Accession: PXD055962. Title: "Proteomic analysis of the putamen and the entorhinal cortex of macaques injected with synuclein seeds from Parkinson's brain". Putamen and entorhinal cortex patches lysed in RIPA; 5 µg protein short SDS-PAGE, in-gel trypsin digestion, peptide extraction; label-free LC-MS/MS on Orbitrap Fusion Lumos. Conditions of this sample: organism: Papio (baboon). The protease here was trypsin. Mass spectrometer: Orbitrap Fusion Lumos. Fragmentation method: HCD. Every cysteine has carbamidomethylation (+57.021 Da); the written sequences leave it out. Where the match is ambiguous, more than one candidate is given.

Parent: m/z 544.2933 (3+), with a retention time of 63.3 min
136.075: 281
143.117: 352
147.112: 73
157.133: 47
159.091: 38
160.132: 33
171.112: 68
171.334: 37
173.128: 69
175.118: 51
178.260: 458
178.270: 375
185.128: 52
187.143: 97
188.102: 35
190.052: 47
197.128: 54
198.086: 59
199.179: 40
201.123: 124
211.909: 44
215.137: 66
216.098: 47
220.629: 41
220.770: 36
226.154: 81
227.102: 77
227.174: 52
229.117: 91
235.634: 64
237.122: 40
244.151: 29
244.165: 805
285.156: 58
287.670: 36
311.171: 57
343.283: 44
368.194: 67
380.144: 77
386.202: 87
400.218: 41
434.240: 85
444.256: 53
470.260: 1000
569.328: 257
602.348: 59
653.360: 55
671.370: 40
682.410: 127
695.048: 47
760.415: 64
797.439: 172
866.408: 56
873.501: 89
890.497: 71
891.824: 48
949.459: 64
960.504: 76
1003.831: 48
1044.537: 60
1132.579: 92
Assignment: GINTLATYDLVPEPK
Assignment confidence: 0.99
Next best: none in contention
Error: -2.0 ppm | Bonds covered: 11 of 14 | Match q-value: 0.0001 | From protein: Cytochrome c oxidase subunit 5A, mitochondrial (COX5A, B0VYX8) | Observed mass: 1629.858 Da | Stretches of unproven order: G1-I2, A6-T7, P12-E13
Assignments: 147.112 y1+; 244.165 y2+; 470.260 y4+; 235.634 y4++; 569.328 y5+; 682.410 y6+; 797.439 y7+; 960.504 y8+; 1132.579 y10+; 171.112 b2+; 285.156 b3+; 386.202 b4+; 671.370 b7+; 949.459 b9+; 226.154 y2-H2O+; 368.194 b4-H2O+; 653.360 b7-H2O+; 1044.537 b10-H2O+; 143.117 a2+; 157.133 LA-CO internal; 185.128 LA internal; 187.143 TL-CO internal; 188.102 NT-CO internal; 197.128 VP internal; 198.086 NT-H2O internal; 201.123 DL-CO internal; 215.137 TL internal; 216.098 NT internal; 227.102 PE internal; 229.117 DL internal; 380.144 TYD internal; 400.218 NTLA internal; 136.075 imm(Y)